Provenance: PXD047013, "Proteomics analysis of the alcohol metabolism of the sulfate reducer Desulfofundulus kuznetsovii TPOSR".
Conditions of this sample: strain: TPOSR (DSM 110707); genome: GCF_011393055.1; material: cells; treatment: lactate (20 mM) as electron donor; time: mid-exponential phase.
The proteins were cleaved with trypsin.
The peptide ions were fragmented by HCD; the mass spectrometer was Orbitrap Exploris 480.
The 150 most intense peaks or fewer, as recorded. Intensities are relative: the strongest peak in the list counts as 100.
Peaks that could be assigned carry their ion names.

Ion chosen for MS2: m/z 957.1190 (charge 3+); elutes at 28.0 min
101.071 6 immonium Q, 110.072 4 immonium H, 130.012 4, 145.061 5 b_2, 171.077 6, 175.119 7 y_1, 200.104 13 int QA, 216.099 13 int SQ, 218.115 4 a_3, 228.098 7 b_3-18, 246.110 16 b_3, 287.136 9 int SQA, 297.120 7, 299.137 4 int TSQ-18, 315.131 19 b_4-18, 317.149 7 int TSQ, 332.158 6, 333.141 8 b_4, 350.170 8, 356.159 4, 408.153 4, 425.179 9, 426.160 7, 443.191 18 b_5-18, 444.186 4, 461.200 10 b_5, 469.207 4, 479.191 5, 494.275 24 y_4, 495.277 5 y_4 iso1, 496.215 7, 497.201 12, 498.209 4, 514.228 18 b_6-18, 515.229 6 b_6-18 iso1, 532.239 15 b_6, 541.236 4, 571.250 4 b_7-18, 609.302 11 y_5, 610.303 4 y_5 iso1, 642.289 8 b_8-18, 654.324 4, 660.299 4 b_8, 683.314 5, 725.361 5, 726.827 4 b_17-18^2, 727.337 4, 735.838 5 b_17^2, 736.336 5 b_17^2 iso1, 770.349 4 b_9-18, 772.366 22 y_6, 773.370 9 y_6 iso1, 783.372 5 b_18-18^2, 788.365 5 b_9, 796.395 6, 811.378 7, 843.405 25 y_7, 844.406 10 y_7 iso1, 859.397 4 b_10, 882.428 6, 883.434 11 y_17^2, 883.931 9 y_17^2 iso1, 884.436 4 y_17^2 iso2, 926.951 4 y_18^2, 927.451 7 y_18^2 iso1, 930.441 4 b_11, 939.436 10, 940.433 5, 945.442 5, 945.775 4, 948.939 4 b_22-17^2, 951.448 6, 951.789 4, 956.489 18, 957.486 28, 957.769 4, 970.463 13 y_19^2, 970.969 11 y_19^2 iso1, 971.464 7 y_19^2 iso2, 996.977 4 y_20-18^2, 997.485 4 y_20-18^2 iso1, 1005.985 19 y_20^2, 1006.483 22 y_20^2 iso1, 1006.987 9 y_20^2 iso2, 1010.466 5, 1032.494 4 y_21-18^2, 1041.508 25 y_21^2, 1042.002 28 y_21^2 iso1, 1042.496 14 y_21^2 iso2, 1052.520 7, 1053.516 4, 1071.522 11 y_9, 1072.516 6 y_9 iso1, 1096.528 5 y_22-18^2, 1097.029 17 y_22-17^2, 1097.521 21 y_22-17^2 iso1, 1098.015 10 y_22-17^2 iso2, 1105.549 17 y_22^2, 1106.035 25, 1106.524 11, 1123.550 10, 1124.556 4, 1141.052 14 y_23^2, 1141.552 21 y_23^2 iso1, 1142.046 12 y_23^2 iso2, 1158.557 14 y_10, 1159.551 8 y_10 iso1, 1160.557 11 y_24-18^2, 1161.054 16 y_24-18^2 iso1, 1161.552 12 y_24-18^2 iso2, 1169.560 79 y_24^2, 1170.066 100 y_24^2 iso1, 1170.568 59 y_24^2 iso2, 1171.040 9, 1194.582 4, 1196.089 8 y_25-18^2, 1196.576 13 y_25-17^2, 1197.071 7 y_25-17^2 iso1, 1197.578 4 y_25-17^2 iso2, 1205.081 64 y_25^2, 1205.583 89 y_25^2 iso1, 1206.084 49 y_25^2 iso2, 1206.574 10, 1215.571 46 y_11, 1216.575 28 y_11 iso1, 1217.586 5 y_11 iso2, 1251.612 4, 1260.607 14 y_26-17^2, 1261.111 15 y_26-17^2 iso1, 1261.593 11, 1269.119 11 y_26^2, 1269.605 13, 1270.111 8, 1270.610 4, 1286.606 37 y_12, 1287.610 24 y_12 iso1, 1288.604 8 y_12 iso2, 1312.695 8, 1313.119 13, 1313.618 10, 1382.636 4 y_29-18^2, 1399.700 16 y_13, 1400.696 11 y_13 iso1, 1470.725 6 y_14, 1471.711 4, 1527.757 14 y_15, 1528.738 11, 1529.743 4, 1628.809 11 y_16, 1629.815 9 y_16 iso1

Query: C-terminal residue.
R (arginine).

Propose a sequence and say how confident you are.
SGTSQAGAQAASSHTGALAGSDLAYDTAFR
How sure: 99%